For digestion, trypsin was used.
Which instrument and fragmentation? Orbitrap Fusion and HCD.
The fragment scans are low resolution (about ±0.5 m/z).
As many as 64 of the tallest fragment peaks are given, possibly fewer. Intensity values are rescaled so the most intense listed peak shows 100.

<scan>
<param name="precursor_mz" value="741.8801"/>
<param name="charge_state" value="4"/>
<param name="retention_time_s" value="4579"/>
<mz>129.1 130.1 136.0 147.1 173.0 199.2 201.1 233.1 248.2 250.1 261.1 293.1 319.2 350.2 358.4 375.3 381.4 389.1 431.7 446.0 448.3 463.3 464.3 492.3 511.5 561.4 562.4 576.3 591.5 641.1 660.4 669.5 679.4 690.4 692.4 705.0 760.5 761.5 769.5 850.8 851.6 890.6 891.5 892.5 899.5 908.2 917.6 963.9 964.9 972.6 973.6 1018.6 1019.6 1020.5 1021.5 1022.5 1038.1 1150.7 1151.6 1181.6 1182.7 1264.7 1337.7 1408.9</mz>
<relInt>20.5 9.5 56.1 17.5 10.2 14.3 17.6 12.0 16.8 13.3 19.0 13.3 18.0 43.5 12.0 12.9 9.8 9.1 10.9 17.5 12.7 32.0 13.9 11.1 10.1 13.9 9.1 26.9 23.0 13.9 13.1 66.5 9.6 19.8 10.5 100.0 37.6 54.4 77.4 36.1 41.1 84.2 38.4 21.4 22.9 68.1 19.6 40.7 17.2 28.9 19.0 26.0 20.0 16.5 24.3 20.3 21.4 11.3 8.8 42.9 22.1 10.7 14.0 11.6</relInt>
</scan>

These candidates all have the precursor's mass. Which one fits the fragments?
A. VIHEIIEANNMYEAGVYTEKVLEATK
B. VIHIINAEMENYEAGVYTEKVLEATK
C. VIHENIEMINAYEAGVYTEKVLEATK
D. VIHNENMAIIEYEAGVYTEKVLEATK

Final answer: B, VIHIINAEMENYEAGVYTEKVLEATK. Match counts for b and y ions: 22 for A, 35 for B, 21 for C and 24 for D.

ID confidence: 99%
Fragment ions:
147.1  y1 +K
248.2  y2 +T
319.2  y3 +A
448.3  y4 +E
561.4  y5 +L
660.4  y6 +V
917.6  y8 +EK
1018.6  y9 +T
1181.6  y10 +Y
591.5  y10++
641.1  y11++ +V
1337.7  y12 +G
669.5  y12++
1408.9  y13 +A
705.0  y13++
769.5  y14++ +E
850.8  y15++ +Y
908.2  y16++ +N
972.6  y17++ +E
1038.1  y18++ +M
692.4  y18+++
350.2  b3 +VIH
463.3  b4 +I
690.4  b6 +IN
761.5  b7 +A
381.4  b7++
890.6  b8 +E
446.0  b8++
1021.5  b9 +M
511.5  b9++
1150.7  b10 +E
1264.7  b11 +N
129.1  y1-H2O
760.5  y14-H2O++
136.0  Imm-Y
891.5  b8 isotope
1019.6  y9 isotope
1151.6  b10 isotope
1182.7  y10 isotope